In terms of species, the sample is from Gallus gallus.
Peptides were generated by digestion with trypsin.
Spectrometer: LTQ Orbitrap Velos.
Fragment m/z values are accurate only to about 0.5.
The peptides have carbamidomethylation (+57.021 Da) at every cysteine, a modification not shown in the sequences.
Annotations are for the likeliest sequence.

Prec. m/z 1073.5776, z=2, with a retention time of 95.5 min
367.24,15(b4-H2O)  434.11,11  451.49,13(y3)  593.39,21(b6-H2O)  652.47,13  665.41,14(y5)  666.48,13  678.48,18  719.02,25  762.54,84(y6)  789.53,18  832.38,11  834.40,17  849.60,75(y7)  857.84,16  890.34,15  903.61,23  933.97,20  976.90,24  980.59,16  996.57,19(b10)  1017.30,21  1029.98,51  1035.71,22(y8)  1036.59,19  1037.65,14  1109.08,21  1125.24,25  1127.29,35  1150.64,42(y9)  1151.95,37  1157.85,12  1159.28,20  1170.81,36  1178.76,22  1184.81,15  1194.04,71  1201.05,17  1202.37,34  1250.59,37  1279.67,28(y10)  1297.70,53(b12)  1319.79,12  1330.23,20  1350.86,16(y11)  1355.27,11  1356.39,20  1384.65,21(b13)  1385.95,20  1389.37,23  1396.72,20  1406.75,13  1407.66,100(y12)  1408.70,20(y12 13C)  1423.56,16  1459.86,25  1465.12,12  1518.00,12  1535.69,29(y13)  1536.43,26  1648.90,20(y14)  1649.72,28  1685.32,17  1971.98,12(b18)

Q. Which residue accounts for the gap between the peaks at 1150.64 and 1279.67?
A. The spacing comes out at 129.03. That corresponds to glutamate (E), residue mass 129.04.

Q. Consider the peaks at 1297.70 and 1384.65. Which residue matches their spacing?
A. Taking the difference yields 86.95, in agreement with serine (S), residue mass 87.03.

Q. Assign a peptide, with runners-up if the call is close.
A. {"TIGLLLQGAEDWSPTLYIR": "99%"}

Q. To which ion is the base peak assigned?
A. It is y12 at m/z 1407.66: the last 12 residues (GAEDWSPTLYIR), charge 1+.

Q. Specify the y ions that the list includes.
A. y3, y5, y6, y7, y8, y9, y10, y11, y12, y13 and y14.